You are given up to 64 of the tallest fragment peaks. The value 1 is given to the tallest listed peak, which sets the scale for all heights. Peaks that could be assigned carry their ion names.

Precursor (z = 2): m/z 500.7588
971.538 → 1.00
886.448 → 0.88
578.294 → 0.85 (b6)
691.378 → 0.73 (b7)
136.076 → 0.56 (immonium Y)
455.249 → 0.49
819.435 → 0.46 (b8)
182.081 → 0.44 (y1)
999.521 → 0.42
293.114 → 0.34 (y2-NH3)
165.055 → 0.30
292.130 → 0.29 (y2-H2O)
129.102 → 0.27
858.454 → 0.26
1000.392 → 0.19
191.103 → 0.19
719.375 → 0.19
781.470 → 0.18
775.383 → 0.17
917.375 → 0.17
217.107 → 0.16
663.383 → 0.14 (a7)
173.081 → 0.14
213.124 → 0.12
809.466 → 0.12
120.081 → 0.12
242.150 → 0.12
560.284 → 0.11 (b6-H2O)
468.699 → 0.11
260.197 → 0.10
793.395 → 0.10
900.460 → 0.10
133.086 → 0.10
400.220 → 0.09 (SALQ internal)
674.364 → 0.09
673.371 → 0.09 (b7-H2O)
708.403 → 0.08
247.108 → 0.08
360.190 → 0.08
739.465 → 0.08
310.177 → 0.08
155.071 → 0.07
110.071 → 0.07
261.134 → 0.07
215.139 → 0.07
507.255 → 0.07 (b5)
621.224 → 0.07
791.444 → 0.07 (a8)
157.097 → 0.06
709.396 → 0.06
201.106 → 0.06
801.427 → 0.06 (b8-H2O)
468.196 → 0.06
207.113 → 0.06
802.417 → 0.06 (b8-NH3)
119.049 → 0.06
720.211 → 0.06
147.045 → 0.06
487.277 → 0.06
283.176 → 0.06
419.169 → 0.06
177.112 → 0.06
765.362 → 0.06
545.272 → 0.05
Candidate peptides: {"KYAGSALQY": "99%"}
Modified residues: none; Chemical formula: C46H69N11O14; Error: +0.5 ppm; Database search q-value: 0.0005; Source protein: Vacuolar protein sorting-associated protein VTA1 homolog (VTA1, Q9NP79); Position in protein: 277-285; Taxon: Homo sapiens; Observed mass: 999.503 Da; Order taken from the database: K1-S5

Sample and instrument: Organism(s): Homo sapiens. Conditions of this sample: material: primary tumor tissue (colon); clinical group: colorectal adenocarcinoma; extract: HLA class I peptides (W6/32 immunoprecipitation). These are peptides measured without any protease digest. Data were collected on Orbitrap Ascend.